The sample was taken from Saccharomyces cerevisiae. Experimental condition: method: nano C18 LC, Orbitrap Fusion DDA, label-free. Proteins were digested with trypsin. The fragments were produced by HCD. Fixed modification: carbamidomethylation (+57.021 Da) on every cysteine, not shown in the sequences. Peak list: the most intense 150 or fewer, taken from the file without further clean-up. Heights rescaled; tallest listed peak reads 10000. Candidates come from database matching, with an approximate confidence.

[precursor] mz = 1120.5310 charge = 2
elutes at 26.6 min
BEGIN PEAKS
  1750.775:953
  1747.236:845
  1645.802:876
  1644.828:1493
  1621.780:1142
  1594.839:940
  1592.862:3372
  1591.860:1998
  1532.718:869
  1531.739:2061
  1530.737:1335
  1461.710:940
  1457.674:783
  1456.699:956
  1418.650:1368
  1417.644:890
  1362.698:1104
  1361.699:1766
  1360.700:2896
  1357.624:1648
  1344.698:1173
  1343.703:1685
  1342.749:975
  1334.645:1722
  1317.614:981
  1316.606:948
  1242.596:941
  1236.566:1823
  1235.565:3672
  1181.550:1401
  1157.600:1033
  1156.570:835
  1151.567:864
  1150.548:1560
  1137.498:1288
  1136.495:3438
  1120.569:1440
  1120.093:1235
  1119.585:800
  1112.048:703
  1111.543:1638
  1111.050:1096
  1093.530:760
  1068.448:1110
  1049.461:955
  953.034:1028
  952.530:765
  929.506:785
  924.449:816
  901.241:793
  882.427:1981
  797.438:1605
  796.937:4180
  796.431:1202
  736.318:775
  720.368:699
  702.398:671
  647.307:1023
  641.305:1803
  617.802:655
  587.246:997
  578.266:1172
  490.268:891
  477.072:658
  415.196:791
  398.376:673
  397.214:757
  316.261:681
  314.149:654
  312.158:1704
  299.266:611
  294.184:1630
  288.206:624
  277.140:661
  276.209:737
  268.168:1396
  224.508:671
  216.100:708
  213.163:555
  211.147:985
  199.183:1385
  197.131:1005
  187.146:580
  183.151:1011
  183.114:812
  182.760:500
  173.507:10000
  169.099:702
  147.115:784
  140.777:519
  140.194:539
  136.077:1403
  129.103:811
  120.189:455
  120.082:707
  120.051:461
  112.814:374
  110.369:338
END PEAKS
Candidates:
* GVLGYTEDAVVSSDFLGDTHAS | highly likely
Modified residues: none; Molecular formula: C97H146N24O37; Monoisotopic mass: 2239.0281 Da; Mass error: +8.6 ppm; Matched intensity: 16%; Bond coverage: 8 of 21; Termini: one end was not made by the enzyme; Order not shown by the fragments: G1-Y5, T6-E7, D8-V10, S13-L16, G17-D18, H20-S22
Peak annotations: y3 = 314.149, y4 = 415.196, y6 = 587.246, y10 = 1049.461, y11 = 1136.495, y12 = 1235.565, y17 = 1750.775, b5 = 490.268, b7 = 720.368, a2 = 129.103, imm. F = 120.082, imm. Y = 136.077, y11 isotope = 1137.498, y12 isotope = 1236.566